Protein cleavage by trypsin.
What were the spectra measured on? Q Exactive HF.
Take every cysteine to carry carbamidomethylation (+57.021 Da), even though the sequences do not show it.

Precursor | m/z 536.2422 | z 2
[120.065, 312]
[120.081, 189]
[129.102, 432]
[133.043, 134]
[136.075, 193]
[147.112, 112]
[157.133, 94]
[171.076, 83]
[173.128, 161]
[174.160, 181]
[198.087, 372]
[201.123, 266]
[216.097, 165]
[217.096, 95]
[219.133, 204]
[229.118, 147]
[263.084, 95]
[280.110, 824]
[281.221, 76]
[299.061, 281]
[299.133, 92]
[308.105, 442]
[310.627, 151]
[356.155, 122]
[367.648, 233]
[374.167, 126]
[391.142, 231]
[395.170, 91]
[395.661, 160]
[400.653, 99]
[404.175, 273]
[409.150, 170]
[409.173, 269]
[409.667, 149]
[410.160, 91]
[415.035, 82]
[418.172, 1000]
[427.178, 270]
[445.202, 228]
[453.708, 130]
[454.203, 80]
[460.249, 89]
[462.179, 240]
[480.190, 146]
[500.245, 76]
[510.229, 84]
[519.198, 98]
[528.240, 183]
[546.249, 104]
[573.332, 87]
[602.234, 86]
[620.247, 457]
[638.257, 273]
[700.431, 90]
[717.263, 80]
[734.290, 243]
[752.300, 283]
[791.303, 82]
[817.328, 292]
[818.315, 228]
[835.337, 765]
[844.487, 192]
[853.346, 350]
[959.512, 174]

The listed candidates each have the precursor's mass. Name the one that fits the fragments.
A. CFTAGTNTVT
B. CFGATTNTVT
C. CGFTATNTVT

Chosen: A (CFTAGTNTVT).

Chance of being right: 0.99
Assignments: 280.110 a2, 835.337 b8-H2O, 620.247 b6-H2O, 308.105 b2, 198.087 int TN-H2O, 853.346 b8, 120.065 y1, 752.300 b7, 638.257 b6, 201.123 y2-H2O, 734.290 b7-H2O, 462.179 b4-H2O, 391.142 b3-H2O, 219.133 y2, 120.081 imm F, 409.150 b3, 216.097 int TN, 480.190 b4, 133.043 a1, 374.167 int GTNT, 519.198 b5-H2O